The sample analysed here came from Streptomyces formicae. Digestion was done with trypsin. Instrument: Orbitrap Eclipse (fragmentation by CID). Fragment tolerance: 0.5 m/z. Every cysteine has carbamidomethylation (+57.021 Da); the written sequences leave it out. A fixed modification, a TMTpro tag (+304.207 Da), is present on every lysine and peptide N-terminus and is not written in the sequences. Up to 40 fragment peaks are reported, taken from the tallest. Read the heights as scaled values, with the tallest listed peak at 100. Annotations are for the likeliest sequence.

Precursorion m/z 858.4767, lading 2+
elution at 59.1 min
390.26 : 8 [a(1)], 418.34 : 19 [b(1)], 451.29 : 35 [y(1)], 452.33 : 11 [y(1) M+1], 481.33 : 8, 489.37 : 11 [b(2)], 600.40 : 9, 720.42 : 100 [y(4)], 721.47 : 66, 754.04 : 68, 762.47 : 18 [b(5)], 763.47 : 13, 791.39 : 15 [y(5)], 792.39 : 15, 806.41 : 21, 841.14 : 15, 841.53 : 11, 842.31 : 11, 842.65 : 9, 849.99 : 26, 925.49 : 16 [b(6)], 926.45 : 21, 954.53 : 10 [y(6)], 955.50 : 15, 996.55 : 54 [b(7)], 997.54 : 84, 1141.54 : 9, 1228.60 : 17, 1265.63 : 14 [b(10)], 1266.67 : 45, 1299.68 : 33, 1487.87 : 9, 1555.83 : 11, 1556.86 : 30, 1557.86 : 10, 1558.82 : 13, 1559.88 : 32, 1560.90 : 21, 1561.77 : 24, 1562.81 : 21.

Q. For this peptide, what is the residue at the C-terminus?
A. Lysine (K)

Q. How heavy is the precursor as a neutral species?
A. Neutral mass: 1714.939 Da; formula: (m/z − 1.00728) × 2.

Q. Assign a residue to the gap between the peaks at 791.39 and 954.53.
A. The peaks are 163.14 apart, matching tyrosine (Y) with residue mass 163.06.

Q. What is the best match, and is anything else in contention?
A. LASGEYAPGDK - very strong